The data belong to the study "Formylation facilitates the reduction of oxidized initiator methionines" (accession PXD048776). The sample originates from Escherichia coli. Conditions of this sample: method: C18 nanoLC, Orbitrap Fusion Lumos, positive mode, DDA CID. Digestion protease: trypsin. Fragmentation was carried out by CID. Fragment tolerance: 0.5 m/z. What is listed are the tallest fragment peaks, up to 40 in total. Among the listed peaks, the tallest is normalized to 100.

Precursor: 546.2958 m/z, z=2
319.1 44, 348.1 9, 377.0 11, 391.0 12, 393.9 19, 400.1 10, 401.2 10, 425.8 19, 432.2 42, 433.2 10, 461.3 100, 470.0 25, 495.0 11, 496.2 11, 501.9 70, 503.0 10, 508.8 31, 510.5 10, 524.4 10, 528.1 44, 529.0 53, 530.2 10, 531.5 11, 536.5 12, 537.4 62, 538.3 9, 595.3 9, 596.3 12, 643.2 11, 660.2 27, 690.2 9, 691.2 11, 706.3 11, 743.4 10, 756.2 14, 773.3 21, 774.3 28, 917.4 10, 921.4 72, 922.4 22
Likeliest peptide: AVFNDILGSR
Estimated confidence: very strong
Alternatives: none found
Monoisotopic mass: 1090.5771 Da
Cleavages seen: 5 of 9
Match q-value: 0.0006
Taxon: Escherichia coli
Cleavage: one end was not made by the enzyme
Stretches of unproven order: A1-V2, N4-I6, G8-S9
What each peak is:
319.1 44 = y3+, 348.1 9 = ?, 377.0 11 = ?, 391.0 12 = ?, 393.9 19 = ?, 400.1 10 = ?, 401.2 10 = ?, 425.8 19 = ?, 432.2 42 = y4+, 433.2 10 = y4+ iso1, 461.3 100 = y8++, 470.0 25 = ?, 495.0 11 = ?, 496.2 11 = ?, 501.9 70 = ?, 503.0 10 = ?, 508.8 31 = ?, 510.5 10 = ?, 524.4 10 = ?, 528.1 44 = ?, 529.0 53 = ?, 530.2 10 = ?, 531.5 11 = ?, 536.5 12 = ?, 537.4 62 = precursor-H2O++, 538.3 9 = ?, 595.3 9 = ?, 596.3 12 = ?, 643.2 11 = b6-NH3+, 660.2 27 = y6+ or b6+, 690.2 9 = ?, 691.2 11 = ?, 706.3 11 = ?, 743.4 10 = ?, 756.2 14 = b7-NH3+ or y7-H2O+, 773.3 21 = b7+, 774.3 28 = y7+, 917.4 10 = b9+, 921.4 72 = y8+, 922.4 22 = y8+ iso1